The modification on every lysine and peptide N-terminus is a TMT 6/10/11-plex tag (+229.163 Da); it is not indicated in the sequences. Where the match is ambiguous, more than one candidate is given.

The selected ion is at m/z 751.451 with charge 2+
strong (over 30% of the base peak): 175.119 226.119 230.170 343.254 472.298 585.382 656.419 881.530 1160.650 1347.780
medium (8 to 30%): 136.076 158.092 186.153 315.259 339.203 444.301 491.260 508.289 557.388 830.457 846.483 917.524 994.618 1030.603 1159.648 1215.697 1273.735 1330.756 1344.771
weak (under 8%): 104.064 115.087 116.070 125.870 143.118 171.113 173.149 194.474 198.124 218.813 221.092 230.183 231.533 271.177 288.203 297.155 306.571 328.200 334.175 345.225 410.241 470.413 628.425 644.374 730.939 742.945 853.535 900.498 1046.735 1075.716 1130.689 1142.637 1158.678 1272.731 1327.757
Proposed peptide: LEIAPQIYGLR, very strong
Modifications: only the fixed ones | Matched intensity: 66% | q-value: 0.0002 | Organism: Canis lupus | Precursor neutral mass: 1500.887 Da
Ions assigned: y1 (175.12), y2 (288.20), y3 (345.23), y4 (508.29), y7 (846.48), y8 (917.52), y9 (1030.60), y10 (1159.65), b1 (343.25), b2 (472.30), b3 (585.38), b4 (656.42), b6 (881.53), b7 (994.62), y1-NH3 (158.09), y2-NH3 (271.18), y3-NH3 (328.20), y4-NH3 (491.26), y8-NH3 (900.50), a1 (315.26), a2 (444.30), a3 (557.39), a4 (628.43), a6 (853.54), parent-NH3^2+ (742.95), GL-CO internal (143.12), GL internal (171.11), PQ-CO internal (198.12), YG internal (221.09), PQ internal (226.12), APQ internal (297.16), IYG internal (334.18), PQI internal (339.20), IAPQ internal (410.24), imm. Y (136.08), cleaved tag (230.17)

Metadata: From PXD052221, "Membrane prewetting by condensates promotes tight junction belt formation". Species sampled: Canis lupus familiaris. The sample: strain: MDCK-II. The protease used was trypsin. Recorded on Orbitrap Fusion Lumos.